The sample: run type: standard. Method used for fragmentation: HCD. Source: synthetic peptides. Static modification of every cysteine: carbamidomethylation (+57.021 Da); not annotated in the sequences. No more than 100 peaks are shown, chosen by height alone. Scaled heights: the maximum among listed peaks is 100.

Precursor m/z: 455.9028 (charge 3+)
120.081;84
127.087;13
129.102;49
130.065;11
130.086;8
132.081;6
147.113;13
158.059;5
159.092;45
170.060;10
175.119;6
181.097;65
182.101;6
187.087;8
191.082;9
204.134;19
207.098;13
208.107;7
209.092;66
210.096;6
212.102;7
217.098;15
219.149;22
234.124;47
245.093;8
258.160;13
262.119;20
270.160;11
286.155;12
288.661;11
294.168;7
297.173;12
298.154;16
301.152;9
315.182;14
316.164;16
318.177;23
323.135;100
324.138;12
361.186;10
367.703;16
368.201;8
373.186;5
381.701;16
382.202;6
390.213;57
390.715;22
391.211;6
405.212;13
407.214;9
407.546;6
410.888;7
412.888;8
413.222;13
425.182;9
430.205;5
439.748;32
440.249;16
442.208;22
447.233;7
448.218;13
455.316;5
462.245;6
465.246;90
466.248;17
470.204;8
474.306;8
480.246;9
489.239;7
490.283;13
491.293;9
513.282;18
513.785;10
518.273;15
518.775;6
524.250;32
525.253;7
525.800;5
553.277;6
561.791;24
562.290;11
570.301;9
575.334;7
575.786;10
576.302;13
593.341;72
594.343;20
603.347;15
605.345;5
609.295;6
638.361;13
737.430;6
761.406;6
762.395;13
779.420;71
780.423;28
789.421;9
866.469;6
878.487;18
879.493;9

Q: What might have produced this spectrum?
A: EPNFVWKFNGK 0.99

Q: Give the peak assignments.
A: Imm-F = 120.081 | y1-H2O = 129.102 | y1-NH3 = 130.086 | y1 = 147.113 | Imm-W = 159.092 | y2 = 204.134 | b2-H2O = 209.092 | b2-H2O iso1 = 210.096 | int(PN) = 212.102 | int(NF-CO) = 234.124 | int(VW-CO) = 258.160 | int(NF) = 262.119 | int(VW) = 286.155 | y5-NH3++ = 288.661 | y5++ = 297.173 | y3-NH3 = 301.152 | int(WK) = 315.182 | y3 = 318.177 | b3-H2O = 323.135 | b3-H2O iso1 = 324.138 | int(NFV) = 361.186 | y6-NH3++ = 381.701 | y6-NH3++ iso1 = 382.202 | y6++ = 390.213 | y6++ iso1 = 390.715 | y10+++ = 412.888 | y7++ = 439.748 | y7++ iso1 = 440.249 | y4-H2O = 447.233 | y4-NH3 = 448.218 | y4 = 465.246 | y4 iso1 = 466.248 | b4-H2O = 470.204 | y8++ = 513.282 | y8++ iso1 = 513.785 | y9-NH3++ = 561.791 | y9-NH3++ iso1 = 562.290 | y9++ = 570.301 | y5 = 593.341 | y5 iso1 = 594.343 | y6-NH3 = 762.395 | y6 = 779.420 | y6 iso1 = 780.423 | y7 = 878.487 | y7 iso1 = 879.493